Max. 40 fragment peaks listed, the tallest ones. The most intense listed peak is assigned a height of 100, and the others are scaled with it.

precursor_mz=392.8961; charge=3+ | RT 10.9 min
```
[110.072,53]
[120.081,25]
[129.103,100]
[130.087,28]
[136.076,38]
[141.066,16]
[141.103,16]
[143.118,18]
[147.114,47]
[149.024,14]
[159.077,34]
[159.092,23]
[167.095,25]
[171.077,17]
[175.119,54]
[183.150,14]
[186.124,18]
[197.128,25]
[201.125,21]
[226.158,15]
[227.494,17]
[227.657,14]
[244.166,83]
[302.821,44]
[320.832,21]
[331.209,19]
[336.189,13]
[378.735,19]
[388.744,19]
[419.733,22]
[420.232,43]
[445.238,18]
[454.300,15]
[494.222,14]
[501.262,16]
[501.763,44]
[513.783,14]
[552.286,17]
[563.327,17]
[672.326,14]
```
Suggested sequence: [Carbamidomethyl]-TKVEVYRPK
Reliability: moderate
Close rivals: TKVE[Carbamidomethyl]VYRPK (very low)
Too few site-determining ions to place the modification firmly.
Annotation (top candidate):
  147.114 y(1)
  244.166 y(2)
  563.327 y(4)
  159.077 b(1)
  129.103 y(1)-H2O
  130.087 y(1)-NH3
  136.076 immonium Y

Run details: Digestion was done with trypsin. Spectra were recorded on Q Exactive HF using HCD fragmentation.